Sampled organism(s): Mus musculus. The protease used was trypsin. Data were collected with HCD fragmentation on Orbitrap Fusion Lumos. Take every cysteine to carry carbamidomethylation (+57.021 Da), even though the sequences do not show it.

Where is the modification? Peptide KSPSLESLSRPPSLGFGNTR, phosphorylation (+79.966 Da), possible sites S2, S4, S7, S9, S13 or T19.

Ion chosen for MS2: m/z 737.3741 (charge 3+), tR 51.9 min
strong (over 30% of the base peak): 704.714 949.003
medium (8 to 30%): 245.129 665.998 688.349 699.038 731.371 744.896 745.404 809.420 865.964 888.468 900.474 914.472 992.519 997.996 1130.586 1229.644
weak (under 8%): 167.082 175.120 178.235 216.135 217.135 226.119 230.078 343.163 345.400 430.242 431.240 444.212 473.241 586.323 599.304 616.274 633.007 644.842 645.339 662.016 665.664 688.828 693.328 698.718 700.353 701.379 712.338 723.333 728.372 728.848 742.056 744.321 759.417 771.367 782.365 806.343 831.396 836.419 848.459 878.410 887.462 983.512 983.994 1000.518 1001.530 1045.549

The modified site is S4, giving KSPS[Phospho]LESLSRPPSLGFGNTR. Agreement with b2 at 216.135 and y18^2 at 997.996 is found for S4 but not for S2. S4 accounts for y14^2 at 744.896, y15^2 at 809.420 and y16^2 at 865.964, which S7 cannot do. What is seen for y14^2 at 744.896, y15^2 at 809.420 and y16^2 at 865.964 fits S4 and does not fit S9.

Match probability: 99%
Peak assignments: 175.120 y1; 216.135 b2; 644.842 y12^2; 645.339 y12^2+i; 665.664 y18^3; 701.379 y13^2; 704.714 precursor-H3PO4^3; 731.371 precursor-H2O^3; 744.896 y14^2; 745.404 y14^2+i; 809.420 y15^2; 865.964 y16^2; 900.474 y17-H3PO4^2; 949.003 y18-H3PO4^2; 992.519 y19-H3PO4^2; 997.996 y18^2; 1045.549 y10